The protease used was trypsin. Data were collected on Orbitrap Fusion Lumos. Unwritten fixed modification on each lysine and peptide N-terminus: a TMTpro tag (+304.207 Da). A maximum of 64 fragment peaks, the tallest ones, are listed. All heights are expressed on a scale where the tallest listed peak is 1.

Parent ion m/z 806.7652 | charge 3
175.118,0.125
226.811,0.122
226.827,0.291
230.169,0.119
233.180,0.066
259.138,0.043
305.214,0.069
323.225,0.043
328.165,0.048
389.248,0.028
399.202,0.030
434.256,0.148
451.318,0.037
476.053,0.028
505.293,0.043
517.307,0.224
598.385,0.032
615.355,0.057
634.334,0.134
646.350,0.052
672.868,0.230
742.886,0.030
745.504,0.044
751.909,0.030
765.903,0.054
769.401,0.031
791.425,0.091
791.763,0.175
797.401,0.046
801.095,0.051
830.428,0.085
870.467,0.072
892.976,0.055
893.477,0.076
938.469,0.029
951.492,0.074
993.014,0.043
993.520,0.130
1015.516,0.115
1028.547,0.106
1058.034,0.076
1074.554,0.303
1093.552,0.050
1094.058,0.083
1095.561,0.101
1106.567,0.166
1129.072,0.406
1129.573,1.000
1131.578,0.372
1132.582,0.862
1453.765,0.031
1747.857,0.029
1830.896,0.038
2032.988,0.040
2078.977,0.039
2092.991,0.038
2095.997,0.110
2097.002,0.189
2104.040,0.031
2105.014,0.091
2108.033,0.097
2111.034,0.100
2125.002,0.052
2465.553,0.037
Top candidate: EAEYKDWT(fo)IEQITR [90%]
Modified residues: formylation on T8
Chemical formula: C96[13C]14H170N22[15N]4O34
Monoisotopic mass: 2417.2724 Da
Neutral mass: 2417.274 Da
Order not shown by the fragments: I12-T13
Fragment assignments:
y1: 175.118
y3: 389.248
y4: 517.307
y5: 646.350
y8: 1074.554
y11++: 892.976
y13++: 993.014
b1: 434.256
b2: 505.293
b3: 634.334
b4: 797.401
b5++: 615.355
b6++: 672.868
b7++: 765.903
b8++: 830.428
b10++: 951.492
b11++: 1015.516
y2-NH3: 259.138
y7-H2O: 870.467
a4: 769.401
p-NH3+++: 801.095
whole tag: 305.214
y11++ iso1: 893.477